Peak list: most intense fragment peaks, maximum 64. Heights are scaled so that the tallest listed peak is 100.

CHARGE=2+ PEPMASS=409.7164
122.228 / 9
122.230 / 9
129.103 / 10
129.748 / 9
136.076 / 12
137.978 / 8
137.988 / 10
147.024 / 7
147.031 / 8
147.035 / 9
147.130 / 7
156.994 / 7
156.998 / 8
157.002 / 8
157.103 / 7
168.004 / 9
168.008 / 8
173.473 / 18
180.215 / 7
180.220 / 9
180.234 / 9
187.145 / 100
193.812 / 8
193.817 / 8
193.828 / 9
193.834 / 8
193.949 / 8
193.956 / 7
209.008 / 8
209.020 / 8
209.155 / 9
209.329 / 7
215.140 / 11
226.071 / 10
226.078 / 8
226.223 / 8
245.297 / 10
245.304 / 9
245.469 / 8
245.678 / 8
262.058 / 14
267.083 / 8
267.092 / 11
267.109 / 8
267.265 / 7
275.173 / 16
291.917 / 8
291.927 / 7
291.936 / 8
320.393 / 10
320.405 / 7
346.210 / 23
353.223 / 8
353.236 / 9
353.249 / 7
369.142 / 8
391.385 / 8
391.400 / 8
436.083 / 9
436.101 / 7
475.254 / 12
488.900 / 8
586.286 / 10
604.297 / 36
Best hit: TLEEAGAK, probability 0.99
Mods: none; Formula: C34H59N9O14; Calculated mass: 817.4181 Da; Error: +0.1 ppm; Share of listed intensity explained: 31%; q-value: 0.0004; Protein: Large ribosomal subunit protein bL12 (rplL, Q1Q129); Residues: 127-134; Precursor neutral mass: 817.418 Da; Residues whose order the peaks leave open: T1-L2, G6-K8
Interpreted peaks: a2 = 187.145, y6 = 604.297, y4 = 346.210, y3 = 275.173, y5 = 475.254, b2 = 215.140, y6-18 = 586.286, y1-18 = 129.103

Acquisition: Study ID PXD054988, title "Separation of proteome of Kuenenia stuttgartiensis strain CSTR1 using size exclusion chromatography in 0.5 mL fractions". Organism(s): Candidatus Kuenenia stuttgartensis. Sample details: run type: fraction series; strain: CSTR1; material: cell extract; extract: size exclusion fraction F4 (0.5 mL); fraction: F4. Proteolytic enzyme: trypsin. Setup: Orbitrap Fusion, HCD.